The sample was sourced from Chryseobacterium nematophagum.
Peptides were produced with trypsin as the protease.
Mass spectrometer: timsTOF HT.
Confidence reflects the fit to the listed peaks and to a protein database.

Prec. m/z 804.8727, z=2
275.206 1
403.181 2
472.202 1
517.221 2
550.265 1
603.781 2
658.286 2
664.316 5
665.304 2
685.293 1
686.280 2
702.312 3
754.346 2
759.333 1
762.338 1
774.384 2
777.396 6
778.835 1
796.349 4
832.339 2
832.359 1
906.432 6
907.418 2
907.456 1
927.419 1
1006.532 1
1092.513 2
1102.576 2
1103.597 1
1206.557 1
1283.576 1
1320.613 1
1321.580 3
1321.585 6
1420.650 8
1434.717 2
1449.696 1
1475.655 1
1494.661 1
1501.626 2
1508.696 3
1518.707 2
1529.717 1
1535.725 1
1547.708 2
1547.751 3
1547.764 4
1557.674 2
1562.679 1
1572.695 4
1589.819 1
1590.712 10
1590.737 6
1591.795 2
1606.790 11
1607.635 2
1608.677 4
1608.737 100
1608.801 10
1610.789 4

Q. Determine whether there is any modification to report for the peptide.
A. Yes, this peptide has carbamidomethylation on C10.

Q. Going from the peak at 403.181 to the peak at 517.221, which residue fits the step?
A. For a gap of 114.040, the match is asparagine (N), with residue mass 114.043.

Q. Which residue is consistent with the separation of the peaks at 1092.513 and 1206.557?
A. The observed gap, 114.044, agrees with the residue mass of asparagine (N), 114.043.

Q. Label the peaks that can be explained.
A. 275.206 y2; 403.181 b4; 517.221 b5; 550.265 y4; 603.781 y9++; 685.293 b6-H2O; 686.280 b6-NH3; 702.312 y11-NH3++; 754.346 y12++; 777.396 y6; 796.349 prec-NH3++; 832.339 b7; 906.432 y7; 927.419 b8-H2O; 1092.513 y8; 1206.557 y9; 1321.585 y10; 1420.650 y11; 1608.737 prec

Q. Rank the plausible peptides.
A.
#1 TSVDNWEINC[+57.0215]DKK, very high

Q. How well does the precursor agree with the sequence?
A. Theoretical m/z 804.8698; mass error +3.7 ppm.

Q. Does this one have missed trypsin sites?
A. 1, C-terminal to K12.

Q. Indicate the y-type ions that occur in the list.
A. y2, y4, y6, y7, y8, y9, y10, y11 and y12.

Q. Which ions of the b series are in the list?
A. b4, b5 and b7.